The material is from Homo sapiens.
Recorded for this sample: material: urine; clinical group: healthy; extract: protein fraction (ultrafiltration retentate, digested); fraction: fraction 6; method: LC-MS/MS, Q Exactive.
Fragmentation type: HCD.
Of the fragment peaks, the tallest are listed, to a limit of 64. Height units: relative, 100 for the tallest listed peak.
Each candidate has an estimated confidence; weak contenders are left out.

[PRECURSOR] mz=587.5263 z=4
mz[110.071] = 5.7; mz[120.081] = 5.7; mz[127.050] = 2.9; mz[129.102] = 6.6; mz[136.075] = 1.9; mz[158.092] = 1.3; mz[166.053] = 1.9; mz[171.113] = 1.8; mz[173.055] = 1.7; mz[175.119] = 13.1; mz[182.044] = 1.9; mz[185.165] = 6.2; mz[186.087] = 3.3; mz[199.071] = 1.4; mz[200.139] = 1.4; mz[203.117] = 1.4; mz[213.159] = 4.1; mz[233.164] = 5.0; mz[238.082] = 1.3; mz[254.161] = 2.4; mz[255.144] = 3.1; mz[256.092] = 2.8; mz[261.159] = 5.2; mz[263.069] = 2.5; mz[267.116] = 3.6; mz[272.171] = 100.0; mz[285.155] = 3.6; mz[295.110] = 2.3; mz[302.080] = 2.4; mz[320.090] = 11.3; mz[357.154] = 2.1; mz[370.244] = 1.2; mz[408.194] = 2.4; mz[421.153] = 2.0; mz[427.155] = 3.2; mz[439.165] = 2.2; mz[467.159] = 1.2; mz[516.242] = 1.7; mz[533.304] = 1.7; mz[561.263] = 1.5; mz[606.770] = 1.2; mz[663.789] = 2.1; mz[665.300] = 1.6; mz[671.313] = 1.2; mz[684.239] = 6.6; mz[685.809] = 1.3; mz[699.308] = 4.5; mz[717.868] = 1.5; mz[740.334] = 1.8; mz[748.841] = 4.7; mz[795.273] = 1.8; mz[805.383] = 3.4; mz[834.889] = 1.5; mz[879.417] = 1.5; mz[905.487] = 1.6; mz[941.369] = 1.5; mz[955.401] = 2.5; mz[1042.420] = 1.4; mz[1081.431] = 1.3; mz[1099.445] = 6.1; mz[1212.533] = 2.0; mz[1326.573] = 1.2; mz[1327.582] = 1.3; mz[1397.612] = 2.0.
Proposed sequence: GDM[Oxidation]FLVANLGTKEPC[Carbamidomethyl]HSSDPR
Confidence: very strong, 99%
Formula: C98H155N29O34S2
Theoretical neutral mass: 2346.0733 Da
Share of listed intensity explained: 76%
Cleavages seen: 10 of 20
Protein's organism: Homo sapiens
Annotation:
ion	m/z
y1+ +R	175.119
y2+ +P	272.171
y5+ +SSD	561.263
y8+ +PC[Carbamidomethyl]H	955.401
y10+ +KE	1212.533
y10++	606.770
y12++ +GT	685.809
y15++ +ANL	834.889
b2+ +GD	173.055
b3+ +M[Oxidation]	320.090
b4+ +F	467.159
y1-NH3+	158.092
y2-H2O+	254.161
y2-NH3+	255.144
b3-CH4SO+	256.092
b3-H2O+	302.080
b5-CH4SO+	516.242
a4+	439.165
internal VA	171.113
internal LV-CO	185.165
internal AN	186.087
internal LV	213.159
internal FL-CO	233.164
internal FL	261.159
internal DM[Oxidation]	263.069
internal M[Oxidation]F-CO	267.116
internal VAN	285.155
internal M[Oxidation]F	295.110
internal M[Oxidation]FL	408.194
internal HSSD	427.155
internal PC[Carbamidomethyl]HSSD	684.239
immonium H	110.071
immonium F	120.081